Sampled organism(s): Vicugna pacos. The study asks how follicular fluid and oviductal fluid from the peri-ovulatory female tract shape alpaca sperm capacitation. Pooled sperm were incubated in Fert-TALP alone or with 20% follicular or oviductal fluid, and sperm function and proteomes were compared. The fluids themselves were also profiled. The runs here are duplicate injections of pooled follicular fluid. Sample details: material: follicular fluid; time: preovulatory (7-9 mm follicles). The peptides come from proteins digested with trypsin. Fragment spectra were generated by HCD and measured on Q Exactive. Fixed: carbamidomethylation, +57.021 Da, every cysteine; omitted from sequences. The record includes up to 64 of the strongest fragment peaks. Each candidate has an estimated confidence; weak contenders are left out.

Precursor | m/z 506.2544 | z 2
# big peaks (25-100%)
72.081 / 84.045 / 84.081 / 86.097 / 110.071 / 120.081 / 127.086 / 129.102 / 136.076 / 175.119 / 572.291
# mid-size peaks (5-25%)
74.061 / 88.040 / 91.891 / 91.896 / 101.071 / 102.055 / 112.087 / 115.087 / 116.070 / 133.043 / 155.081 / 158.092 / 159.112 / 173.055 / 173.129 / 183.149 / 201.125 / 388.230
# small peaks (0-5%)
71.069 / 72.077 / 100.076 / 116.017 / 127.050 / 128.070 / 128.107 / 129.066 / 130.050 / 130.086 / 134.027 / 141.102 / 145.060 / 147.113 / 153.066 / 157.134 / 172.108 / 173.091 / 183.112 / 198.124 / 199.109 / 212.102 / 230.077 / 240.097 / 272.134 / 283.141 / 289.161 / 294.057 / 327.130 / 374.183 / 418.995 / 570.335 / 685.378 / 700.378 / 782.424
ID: N(deam)GGPLPYHR
Certainty: 98%
Formula: C45H66N14O13
Explained intensity: 36%
Cleavages seen: 5 of 8
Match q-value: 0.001
Order not fixed by the main ion series: N1-G2, P6-H8
Peak annotations: 175.119 = y1, 572.291 = y4, 685.378 = y5, 782.424 = y6, 173.055 = b2, 230.077 = b3, 327.130 = b4, 158.092 = y1-NH3, 88.040 = a1, 145.060 = a2, 212.102 = internal GGP, 86.097 = Imm-L/I, 110.071 = Imm-H, 112.087 = Imm-R-NH3, 136.076 = Imm-Y